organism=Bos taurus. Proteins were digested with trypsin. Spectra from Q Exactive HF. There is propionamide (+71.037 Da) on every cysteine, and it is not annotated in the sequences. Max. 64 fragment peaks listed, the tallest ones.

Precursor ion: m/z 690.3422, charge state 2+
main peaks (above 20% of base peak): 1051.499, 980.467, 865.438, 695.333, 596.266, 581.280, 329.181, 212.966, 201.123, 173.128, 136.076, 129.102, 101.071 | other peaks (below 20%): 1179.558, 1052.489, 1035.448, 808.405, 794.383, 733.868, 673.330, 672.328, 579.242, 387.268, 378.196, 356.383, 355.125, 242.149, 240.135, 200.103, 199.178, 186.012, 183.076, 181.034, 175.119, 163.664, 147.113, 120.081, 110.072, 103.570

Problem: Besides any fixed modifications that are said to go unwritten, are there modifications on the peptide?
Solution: Yes, namely dioxidation on W9.

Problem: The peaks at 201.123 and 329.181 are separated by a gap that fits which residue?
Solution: The two peaks differ by 128.058; this matches glutamine (Q), residue mass 128.059.

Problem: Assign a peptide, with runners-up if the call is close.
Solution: SIQADGLVW(diox)GSSK
Conf.: 90%

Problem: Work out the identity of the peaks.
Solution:
m/z 173.128: a2
m/z 581.280: y11-H2O(2+)
m/z 101.071: imm Q
m/z 1051.499: y10
m/z 695.333: y6
m/z 201.123: b2
m/z 596.266: y5
m/z 129.102: y1-H2O
m/z 329.181: b3
m/z 865.438: y8
m/z 980.467: y9
m/z 1179.558: y11
m/z 147.113: y1
m/z 579.242: y5-NH3
m/z 200.103: int. QA
m/z 808.405: y7
m/z 378.196: y4
m/z 242.149: int. IQ